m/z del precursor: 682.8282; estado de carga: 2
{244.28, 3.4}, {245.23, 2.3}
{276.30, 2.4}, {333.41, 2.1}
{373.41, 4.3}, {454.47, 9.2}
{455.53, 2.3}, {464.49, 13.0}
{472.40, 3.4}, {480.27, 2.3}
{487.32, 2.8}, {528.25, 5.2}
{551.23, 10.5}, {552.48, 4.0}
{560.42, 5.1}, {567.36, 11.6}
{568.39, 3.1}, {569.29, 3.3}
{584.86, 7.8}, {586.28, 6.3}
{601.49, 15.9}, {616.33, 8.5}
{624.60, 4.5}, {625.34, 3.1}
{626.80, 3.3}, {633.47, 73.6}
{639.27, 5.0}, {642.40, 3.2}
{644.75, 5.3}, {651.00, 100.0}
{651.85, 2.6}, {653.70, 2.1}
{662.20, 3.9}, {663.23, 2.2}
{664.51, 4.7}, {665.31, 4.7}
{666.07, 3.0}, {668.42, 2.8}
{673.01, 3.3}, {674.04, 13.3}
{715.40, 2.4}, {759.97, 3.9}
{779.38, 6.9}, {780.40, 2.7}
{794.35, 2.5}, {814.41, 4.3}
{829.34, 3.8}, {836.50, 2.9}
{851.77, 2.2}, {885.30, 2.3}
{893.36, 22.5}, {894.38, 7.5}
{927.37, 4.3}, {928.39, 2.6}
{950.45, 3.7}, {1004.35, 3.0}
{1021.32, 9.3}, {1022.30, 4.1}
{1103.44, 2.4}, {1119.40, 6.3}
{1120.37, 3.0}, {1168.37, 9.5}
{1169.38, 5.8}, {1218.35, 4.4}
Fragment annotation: y(4) 480.27, y(5) +A 551.23, y(7) +VE 779.38, y(8) +N 893.36, y(9) +Q 1021.32, y(10) +F 1168.37, y(11)^2 +P 633.47, b(5) 586.28, b(7) +VE 814.41, b(10) +AM[+15.9949]A 1103.44, y(6)-18 662.20, b(5)-17 569.29, prec-18^2 674.04, y(7) isotope 780.40, y(8) isotope 894.38, y(9) isotope 1022.30, y(10) isotope 1169.38
Best hit: VPFQNVEAM[+15.9949]ADK [very strong]
Mods: oxidation on M9
Chemical formula: C59H93N15O20S
Theoretical neutral mass: 1363.6442 Da
Precursor error: -1.7 ppm
Explained intensity: 38%
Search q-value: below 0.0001
Precursor neutral mass: 1363.642 Da

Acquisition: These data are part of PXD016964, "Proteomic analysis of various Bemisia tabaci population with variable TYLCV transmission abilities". Species of origin: Bemisia tabaci. Experimental condition: material: whole adult insects; medium: cotton seedlings. Digest: trypsin. The mass spectrometer was LTQ Orbitrap Velos. The fragment scans are low resolution (about ±0.5 m/z).